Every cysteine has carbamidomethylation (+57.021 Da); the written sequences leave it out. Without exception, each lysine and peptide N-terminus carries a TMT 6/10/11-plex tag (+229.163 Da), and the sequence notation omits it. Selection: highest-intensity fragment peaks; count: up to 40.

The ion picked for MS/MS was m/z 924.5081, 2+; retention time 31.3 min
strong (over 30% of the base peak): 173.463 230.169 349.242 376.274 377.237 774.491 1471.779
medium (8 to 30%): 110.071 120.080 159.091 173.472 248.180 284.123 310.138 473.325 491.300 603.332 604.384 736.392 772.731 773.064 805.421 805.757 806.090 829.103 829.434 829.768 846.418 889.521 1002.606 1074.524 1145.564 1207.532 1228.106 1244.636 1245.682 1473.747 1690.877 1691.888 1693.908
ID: FPEGADIN[Deamidated]AVLDK (prob. 99%)
Modified residues: deamidation on N8
Monoisotopic mass: 1847.0082 Da
Precursor error: -3.6 ppm
Matched intensity: 63%
Protein match: ATP citrate synthase (CTHT_0015970, G0S248)
Residues: 47-59
Taxon: Chaetomium thermophilum
Residues whose order the peaks leave open: P2-E3, G4-D6
Fragment ions:
y1	376.27
y2	491.30
y3	604.38
y5	774.49
y6	889.52
y7	1002.61
y10	1245.68
y12	1471.78
y12^2	736.39
b1	377.24
b3	603.33
b6	846.42
b8	1074.52
b9	1145.56
b10	1244.64
a1	349.24
internal-PEG	284.12
immonium F	120.08
whole tag	230.17

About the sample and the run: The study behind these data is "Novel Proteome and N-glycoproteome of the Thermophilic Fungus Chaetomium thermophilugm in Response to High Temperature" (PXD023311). The sample was sourced from Thermochaetoides thermophila. The sample: strain: CGMCC 3.17990; material: mycelium; medium: CCM medium; time: 3 days growth; temperature: 30, 50 and 55 °C mixed in one TMT set; fraction: 11. Proteins were cut into peptides with trypsin. Mass spectrometer: Q Exactive Plus. Fragmentation method: HCD.